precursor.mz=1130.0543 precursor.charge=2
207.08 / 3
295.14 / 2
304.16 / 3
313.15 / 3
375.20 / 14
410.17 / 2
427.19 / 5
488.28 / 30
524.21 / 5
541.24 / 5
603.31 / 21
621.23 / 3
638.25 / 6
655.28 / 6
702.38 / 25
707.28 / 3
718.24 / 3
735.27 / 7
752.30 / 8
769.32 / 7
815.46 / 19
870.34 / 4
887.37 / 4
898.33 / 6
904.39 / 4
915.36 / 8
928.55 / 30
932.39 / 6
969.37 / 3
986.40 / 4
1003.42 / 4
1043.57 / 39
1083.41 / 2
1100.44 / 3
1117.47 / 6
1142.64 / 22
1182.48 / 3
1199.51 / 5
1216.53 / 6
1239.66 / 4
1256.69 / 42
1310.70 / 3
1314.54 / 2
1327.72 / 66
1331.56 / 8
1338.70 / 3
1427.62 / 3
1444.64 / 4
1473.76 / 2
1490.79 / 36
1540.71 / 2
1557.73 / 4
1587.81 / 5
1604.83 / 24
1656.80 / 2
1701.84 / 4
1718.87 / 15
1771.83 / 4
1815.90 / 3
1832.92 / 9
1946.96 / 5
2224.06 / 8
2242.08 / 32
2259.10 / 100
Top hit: PGGTNNNNYANVDLIVDIAER (confidence 99%)
Modifications: none
Molecular formula: C95H151N29O35
Precursor error: +0.6 ppm
Explained intensity: 89%
Bond coverage: 16 of 20
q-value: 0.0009
Neutral mass: 2258.094 Da
Peak annotations: y2 304.16, y3 375.20, y4 488.28, y5 603.31, y6 702.38, y7 815.46, y8 928.55, y9 1043.57, y10 1142.64, y11 1256.69, y12 1327.72, y13 1490.79, y14 1604.83, y15 1718.87, y16 1832.92, y17 1946.96, b4 313.15, b5 427.19, b6 541.24, b7 655.28, b8 769.32, b9 932.39, b10 1003.42, b11 1117.47, b12 1216.53, b13 1331.56, b14 1444.64, b15 1557.73, b16 1656.80, b17 1771.83, y11-NH3 1239.66, y12-NH3 1310.70, y13-NH3 1473.76, y14-NH3 1587.81, y15-NH3 1701.84, y16-NH3 1815.90, b4-H2O 295.14, b5-NH3 410.17, b6-NH3 524.21, b7-NH3 638.25, b8-NH3 752.30, b9-NH3 915.36, b10-NH3 986.40, b11-NH3 1100.44, b12-NH3 1199.51, b13-NH3 1314.54, b14-NH3 1427.62, b15-NH3 1540.71, a9 904.39, p 2259.10

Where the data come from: Biological source: Saccharomyces cerevisiae. Recorded for this sample: material: affinity pull-down eluate. Proteins were digested with trypsin. Data acquired on Orbitrap Fusion Lumos. Note that fragments of known charge are reported as if singly charged.